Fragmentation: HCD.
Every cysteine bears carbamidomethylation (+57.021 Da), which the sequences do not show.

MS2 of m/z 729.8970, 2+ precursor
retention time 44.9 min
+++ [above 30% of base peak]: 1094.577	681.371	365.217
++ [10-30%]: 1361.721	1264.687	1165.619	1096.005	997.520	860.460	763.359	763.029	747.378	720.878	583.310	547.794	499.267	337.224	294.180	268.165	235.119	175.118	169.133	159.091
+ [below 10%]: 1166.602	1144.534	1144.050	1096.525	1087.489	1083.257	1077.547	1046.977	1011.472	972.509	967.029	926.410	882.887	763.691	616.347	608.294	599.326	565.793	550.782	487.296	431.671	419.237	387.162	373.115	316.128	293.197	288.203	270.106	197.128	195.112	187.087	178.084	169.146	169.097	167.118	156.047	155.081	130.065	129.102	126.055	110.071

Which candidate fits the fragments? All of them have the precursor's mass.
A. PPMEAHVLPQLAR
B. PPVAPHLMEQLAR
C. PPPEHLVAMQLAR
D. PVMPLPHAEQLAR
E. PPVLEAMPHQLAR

B (PPVAPHLMEQLAR).

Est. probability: 99%
Assignments: imm(H) at 110.071; a2 at 167.118; internal-AP at 169.097; internal-PV-CO at 169.133; y1 at 175.118; b2 at 195.112; internal-PV at 197.128; internal-PH at 235.119; internal-PVA at 268.165; b3 at 294.180; a4 at 337.224; b4 at 365.217; internal-APHL at 419.237; y4 at 487.296; y8++ at 499.267; y9++ at 547.794; b10++ at 550.782; y10++ at 583.310; b6 at 599.326; y5 at 616.347; y12++ at 681.371; y6 at 747.378; y7 at 860.460; b9 at 972.509; y8 at 997.520; y9-NH3 at 1077.547; y9 at 1094.577; y10 at 1165.619; y11 at 1264.687; y12 at 1361.721